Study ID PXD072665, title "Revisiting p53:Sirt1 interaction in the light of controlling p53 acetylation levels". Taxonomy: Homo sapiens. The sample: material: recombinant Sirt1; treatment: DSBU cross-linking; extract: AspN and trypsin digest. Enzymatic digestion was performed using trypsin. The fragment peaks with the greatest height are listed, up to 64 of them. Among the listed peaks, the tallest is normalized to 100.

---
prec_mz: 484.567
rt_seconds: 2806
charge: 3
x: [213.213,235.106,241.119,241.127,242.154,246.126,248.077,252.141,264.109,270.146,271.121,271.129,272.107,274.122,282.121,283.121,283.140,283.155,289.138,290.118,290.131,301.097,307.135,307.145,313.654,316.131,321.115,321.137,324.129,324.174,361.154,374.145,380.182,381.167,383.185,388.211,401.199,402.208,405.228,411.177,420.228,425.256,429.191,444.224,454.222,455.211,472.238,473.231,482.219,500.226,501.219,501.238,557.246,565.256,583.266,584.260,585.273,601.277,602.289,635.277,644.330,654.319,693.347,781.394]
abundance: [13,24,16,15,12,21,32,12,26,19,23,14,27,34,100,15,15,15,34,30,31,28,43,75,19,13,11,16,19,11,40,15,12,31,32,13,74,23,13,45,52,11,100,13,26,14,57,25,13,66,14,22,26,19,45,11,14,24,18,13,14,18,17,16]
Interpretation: HGSFATASC(cam)LIC(cam)K
Estimated confidence: very high, 99%
Next best: n/a
PTMs: carbamidomethylation on C9 and carbamidomethylation on C12 | Elemental formula: C61H98N18O19S2 | Theoretical neutral mass: 1450.6697 Da | Bonds covered: 7 of 12 | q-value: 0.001 | From protein: NAD-dependent protein deacetylase sirtuin-1 (SIRT1, Q96EB6) | Taxon: Homo sapiens | Neutral mass: 1450.679 Da | Order taken from the database: H1-S3, A7-S8, C9-L10, C12-K13
Peak labels:
307.145  y2
420.228  y3
693.347  y5
282.121  b3
429.191  b4
500.226  b5
601.277  b6
290.118  y2-NH3
264.109  b3-H2O
411.177  b4-H2O
482.219  b5-H2O
583.266  b6-H2O
361.154  int SC(cam)L